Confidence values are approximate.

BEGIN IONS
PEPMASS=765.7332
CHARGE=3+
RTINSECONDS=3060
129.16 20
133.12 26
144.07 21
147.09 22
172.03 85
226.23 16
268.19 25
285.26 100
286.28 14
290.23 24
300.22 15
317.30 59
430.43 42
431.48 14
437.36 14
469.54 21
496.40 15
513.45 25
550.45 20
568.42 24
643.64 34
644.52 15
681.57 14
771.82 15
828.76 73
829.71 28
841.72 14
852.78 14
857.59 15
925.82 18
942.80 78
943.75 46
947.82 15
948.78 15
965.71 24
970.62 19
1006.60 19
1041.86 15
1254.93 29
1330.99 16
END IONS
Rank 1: NGLLTEHSIC[Carbamidomethyl]EVNGQNVIGLK (very strong, 99%)
Modifications: carbamidomethylation on C10
Calculated monoisotopic mass: 2294.1689 Da
Precursor error: +3.9 ppm
Share of listed intensity explained: 70%
Cleavages seen: 12 of 20
Protein: Syndecan binding protein (SDCBP, A0A8D1PT18)
Observed mass: 2294.178 Da
What each peak is:
b3	285.26
b2	172.03
y9	942.80
y8	828.76
y3	317.30
y9+i	943.75
y4	430.43
y6	643.64
b11	1254.93
y8+i	829.71
b3-NH3	268.19
b9	965.71
y1	147.09
y1-H2O	129.16
y12	1330.99
b9-NH3	948.78
y6+i	644.52
b9-H2O	947.82
y7	771.82
y10	1041.86
b8	852.78
y4+i	431.48

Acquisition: Sample origin: Sus scrofa domesticus. The sample: strain: Yorkshire; material: seminal plasma extracellular vesicles; extract: ultracentrifugation-isolated vesicles, urea lysis, FASP trypsin digest. Protein cleavage by trypsin. Measured on Orbitrap Fusion (HCD). Fragment tolerance: 0.5 m/z.